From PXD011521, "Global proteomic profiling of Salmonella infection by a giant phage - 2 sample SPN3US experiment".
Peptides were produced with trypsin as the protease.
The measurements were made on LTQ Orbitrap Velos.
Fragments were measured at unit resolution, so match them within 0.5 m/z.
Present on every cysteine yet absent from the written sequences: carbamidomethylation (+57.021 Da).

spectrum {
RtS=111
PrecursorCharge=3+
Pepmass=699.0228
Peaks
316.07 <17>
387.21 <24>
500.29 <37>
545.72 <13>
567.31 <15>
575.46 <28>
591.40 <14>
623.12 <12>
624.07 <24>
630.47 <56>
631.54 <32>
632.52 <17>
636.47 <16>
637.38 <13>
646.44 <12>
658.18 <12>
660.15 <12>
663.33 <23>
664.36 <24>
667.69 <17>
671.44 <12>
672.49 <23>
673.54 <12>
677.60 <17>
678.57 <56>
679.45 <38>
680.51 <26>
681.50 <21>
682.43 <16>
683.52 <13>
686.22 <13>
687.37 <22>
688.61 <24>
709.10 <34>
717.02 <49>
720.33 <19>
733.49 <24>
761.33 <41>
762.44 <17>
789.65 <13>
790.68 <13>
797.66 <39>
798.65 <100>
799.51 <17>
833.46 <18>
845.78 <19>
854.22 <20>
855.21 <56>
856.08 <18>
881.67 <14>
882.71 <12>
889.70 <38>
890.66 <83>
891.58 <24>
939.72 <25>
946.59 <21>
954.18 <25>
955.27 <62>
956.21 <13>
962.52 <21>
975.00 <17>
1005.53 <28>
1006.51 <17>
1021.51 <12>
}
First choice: DAEALYGLLKDEM(+15.99)GEILAK
Reliability: 99%
Other possibilities: n/a
PTMs: oxidation on M13
Chemical formula: C92H151N21O32S
Theoretical neutral mass: 2094.0555 Da
Precursor error: -4.2 ppm
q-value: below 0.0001
Precursor neutral mass: 2094.047 Da
Order taken from the database: D1-A2, D11-E12, G14-L17
What each peak is:
y6: 630.47
y9: 1021.51
y10^2: 575.46
y12^2: 688.61
y13^2: 717.02
y14^2: 798.65
y15^2: 855.21
y16^2: 890.66
y17^2: 955.27
b3: 316.07
b4: 387.21
b5: 500.29
b6: 663.33
b7: 720.33
b8: 833.46
b9: 946.59
b12^2: 660.15
b13^2: 733.49
b17^2: 939.72
b18^2: 975.00